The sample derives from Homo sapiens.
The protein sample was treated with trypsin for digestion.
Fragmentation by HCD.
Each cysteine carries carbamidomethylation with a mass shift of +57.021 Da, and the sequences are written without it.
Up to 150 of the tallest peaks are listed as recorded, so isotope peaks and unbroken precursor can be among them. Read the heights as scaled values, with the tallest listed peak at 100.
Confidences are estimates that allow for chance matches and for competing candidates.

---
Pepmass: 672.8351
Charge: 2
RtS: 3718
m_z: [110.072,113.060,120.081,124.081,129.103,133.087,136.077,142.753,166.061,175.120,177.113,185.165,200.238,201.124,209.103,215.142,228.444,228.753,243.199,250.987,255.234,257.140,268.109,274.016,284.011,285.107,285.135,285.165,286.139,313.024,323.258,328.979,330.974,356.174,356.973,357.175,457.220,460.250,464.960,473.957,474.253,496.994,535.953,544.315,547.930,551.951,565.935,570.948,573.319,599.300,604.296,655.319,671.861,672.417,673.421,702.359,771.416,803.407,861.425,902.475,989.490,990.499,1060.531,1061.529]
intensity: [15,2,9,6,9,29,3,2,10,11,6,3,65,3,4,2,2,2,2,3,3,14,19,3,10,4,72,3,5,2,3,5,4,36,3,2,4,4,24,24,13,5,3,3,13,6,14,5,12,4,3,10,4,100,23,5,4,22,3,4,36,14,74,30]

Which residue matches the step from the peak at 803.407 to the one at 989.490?
Observed difference: 186.083. Matching residue: tryptophan (W). Residue mass: 186.079.

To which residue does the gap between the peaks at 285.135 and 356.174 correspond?
Here the gap is 71.039, a match for alanine (A) with its residue mass of 71.037.

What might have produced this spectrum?
FHAWTEVPAMR
Reliability: very high

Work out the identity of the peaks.
175.120 y1; 474.253 y4; 573.319 y5; 702.359 y6; 803.407 y7; 989.490 y8; 1060.531 y9; 599.300 y10 2+; 285.135 b2; 356.174 b3; 457.220 y4-NH3; 257.140 a2; 209.103 internal HA; 110.072 imm H; 120.081 imm F; 286.139 b2 isotope; 357.175 b3 isotope; 990.499 y8 isotope; 1061.529 y9 isotope

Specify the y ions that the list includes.
y1, y4, y5, y6, y7, y8, y9 and y10.

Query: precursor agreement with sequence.
The m/z should be 672.8295 in theory, so the error is +8.3 ppm.

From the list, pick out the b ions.
b2 and b3.

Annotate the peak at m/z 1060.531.
m/z 1060.531: y9, the last 9 residues (AWTEVPAMR), charge 1+.